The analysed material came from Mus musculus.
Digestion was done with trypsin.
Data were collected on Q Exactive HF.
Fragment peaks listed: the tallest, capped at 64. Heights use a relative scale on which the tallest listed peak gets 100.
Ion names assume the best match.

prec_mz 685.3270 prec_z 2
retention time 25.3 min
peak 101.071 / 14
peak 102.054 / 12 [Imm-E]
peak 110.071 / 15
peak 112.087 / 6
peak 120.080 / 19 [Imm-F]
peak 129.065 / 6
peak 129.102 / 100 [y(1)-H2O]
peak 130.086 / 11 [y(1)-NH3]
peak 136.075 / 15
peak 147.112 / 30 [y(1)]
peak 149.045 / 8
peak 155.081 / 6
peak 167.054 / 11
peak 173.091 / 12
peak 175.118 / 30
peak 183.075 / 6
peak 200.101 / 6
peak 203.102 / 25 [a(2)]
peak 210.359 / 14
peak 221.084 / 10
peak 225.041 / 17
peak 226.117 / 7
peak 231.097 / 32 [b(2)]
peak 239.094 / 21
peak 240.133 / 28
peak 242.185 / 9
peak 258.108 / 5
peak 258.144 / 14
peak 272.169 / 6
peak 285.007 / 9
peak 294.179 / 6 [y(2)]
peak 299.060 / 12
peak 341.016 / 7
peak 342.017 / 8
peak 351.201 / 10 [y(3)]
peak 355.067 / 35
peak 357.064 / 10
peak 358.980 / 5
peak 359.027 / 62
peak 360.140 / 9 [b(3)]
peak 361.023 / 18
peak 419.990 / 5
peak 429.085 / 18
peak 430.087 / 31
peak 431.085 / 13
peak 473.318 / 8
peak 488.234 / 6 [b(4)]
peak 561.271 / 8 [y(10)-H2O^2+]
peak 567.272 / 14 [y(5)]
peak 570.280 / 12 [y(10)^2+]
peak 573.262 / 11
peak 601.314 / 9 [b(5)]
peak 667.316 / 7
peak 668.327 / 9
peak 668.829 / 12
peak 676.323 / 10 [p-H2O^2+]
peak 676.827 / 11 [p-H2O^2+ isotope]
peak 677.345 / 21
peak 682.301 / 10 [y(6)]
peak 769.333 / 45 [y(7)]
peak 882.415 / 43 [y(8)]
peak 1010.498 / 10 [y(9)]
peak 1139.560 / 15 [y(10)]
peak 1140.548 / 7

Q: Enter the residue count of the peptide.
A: Residues: 12.

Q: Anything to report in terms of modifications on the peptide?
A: No modification to report.

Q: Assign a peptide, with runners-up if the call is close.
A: TEEKISDSEGFK (99%)

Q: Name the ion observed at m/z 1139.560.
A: Ion: y(10). m/z: 1139.560. Corresponds to the last 10 residues (EKISDSEGFK), charge 1+.

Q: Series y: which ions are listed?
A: y1, y2, y3, y5, y6, y7, y8, y9 and y10.